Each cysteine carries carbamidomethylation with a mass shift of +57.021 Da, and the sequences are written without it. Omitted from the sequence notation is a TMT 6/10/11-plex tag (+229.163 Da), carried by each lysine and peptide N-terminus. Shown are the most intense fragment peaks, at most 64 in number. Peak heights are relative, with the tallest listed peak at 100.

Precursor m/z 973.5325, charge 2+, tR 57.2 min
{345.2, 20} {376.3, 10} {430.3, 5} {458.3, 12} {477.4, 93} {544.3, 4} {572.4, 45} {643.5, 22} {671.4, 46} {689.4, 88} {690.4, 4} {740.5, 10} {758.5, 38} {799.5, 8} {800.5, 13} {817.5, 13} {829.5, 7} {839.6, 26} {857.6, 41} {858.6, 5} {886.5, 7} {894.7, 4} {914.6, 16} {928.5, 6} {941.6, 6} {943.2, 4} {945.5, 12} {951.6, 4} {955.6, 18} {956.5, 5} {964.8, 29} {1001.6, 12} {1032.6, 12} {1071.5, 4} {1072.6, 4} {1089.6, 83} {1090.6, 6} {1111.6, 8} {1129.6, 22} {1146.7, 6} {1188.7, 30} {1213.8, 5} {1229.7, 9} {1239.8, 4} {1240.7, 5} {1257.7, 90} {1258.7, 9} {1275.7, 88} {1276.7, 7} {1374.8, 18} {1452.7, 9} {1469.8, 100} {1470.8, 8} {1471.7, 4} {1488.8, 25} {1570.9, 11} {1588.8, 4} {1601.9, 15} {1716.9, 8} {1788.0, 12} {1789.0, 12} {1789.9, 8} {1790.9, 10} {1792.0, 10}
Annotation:
376.3: y1
477.4: y2
689.4: y4
817.5: y5
945.5: y6
1032.6: y7
1089.6: y8
1188.7: y9
1275.7: y10
1374.8: y11
1488.8: y12
1601.9: y13
345.2: b1
458.3: b2
572.4: b3
671.4: b4
758.5: b5
857.6: b6
914.6: b7
1001.6: b8
1129.6: b9
1257.7: b10
1469.8: b12
1570.9: b13
799.5: y5-18
800.5: y5-17
928.5: y6-17
1071.5: y8-18
1072.6: y8-17
740.5: b5-18
839.6: b6-18
1111.6: b9-18
1239.8: b10-18
1240.7: b10-17
1452.7: b12-17
430.3: a2
544.3: a3
643.5: a4
829.5: a6
886.5: a7
1229.7: a10
964.8: parent-18^2
690.4: y4 13C
858.6: b6 13C
1090.6: y8 13C
1276.7: y10 13C
Peptide: DINVSVGSQQPDTK, near certain
Theoretical neutral mass: 1945.0522 Da | Bond coverage: 12 of 13 | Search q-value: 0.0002 | Taxon: Homo sapiens | Residues the ladder does not order: P11-D12

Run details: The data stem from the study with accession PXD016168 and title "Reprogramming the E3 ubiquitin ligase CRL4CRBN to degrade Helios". The sample was obtained from Homo sapiens. The sample: run type: fraction series; strain: Jurkat; material: cells; health: T-cell acute lymphoblastic leukemia cell line; time: 4 hours; tmt channels: vehicle (DMSO) x3, ALV1 1 µM, ALV2 1 µM; fraction: 9. The peptides come from proteins digested with trypsin. Instrument used: Orbitrap Fusion Lumos. Fragmentation used: CID. Low-resolution MS/MS; allow 0.5 m/z on fragment masses.